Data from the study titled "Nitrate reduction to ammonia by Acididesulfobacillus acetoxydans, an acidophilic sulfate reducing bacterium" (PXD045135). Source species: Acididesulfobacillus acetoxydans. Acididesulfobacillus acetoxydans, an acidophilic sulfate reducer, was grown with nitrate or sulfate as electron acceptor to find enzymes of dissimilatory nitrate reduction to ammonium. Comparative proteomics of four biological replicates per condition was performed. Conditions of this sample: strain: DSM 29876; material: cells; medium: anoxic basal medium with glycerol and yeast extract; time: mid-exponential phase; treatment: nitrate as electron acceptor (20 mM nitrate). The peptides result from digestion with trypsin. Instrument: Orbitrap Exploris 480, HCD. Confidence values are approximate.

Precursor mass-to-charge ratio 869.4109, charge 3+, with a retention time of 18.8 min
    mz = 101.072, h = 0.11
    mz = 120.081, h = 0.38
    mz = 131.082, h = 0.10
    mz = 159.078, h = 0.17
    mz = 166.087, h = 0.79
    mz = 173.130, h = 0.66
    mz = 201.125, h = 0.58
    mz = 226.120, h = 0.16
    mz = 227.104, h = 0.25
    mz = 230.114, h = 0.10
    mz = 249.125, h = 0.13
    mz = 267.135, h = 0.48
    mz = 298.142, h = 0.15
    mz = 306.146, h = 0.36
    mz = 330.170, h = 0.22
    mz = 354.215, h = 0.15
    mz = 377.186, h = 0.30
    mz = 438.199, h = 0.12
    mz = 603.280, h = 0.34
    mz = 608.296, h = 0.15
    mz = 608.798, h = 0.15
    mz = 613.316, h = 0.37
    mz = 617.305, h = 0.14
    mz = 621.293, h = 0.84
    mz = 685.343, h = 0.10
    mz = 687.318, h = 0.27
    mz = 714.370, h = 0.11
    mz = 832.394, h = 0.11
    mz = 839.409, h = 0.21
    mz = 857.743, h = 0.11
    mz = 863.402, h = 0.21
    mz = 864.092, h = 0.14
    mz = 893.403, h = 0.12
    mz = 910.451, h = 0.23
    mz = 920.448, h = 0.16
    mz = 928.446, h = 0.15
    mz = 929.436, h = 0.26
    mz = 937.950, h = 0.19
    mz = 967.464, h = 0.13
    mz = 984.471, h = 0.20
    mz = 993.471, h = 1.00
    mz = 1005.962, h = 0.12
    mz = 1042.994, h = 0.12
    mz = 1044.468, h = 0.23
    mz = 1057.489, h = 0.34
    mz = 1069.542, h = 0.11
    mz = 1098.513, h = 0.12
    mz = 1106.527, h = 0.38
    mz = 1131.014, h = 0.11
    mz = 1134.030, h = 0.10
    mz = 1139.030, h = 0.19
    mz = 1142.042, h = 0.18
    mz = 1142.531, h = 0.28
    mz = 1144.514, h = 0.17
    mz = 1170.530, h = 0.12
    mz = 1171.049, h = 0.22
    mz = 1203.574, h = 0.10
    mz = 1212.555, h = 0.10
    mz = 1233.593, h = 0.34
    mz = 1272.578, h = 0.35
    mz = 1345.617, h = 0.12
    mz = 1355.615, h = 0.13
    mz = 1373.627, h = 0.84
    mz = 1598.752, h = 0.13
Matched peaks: 166.09 y1 +F; 267.14 y2 +T; 621.29 y6; 1233.59 y11; 617.31 y11²⁺; 1139.03 y20²⁺; 201.13 b2 +SL; 330.17 b3 +E; 928.45 b8; 1057.49 b9 +E; 1144.51 b10 +S; 1272.58 b11 +Q; 1373.63 b12 +T; 687.32 b12²⁺; 1598.75 b14 +PQ; 929.44 b16²⁺ +KM; 993.47 b17²⁺ +Q; 1106.53 b19²⁺ +PE; 1142.04 b20²⁺ +A; 249.13 y2-H2O; 306.15 y3-H2O; 377.19 y4-H2O; 603.28 y6-H2O; 608.30 y11-H2O²⁺; 608.80 y11-NH3²⁺; 1355.62 b12-H2O; 920.45 b16-H2O²⁺; 984.47 b17-H2O²⁺; 1212.56 b22-NH3²⁺; 173.13 a2; 863.40 prec-H2O³⁺; 131.08 int GT-CO; 159.08 int GT; 226.12 int PQ; 227.10 int EP; 230.11 int QT; 298.14 int PEA; 354.22 int PQK; 613.32 int PQKMQ; 101.07 Q immonium; 120.08 F immonium
Proposed peptide: SLEPERSEESQTPQKMQPEAGTF
Estimated confidence: 0.99
Modified residues: none
Molecular formula: C109H172N30O42S
Calculated mass: 2605.1966 Da
Intensity explained: 79%
Protein match: Alpha,alpha-trehalose-phosphate synthase [UDP-forming] A (DEACI_1038, A0A8S0Y270)
Location: 743-765
Protein's organism: Acididesulfobacillus acetoxydans
Measured neutral mass: 2605.211 Da
Order taken from the database: S1-L2, P4-E8, P13-Q14, K15-M16, P18-E19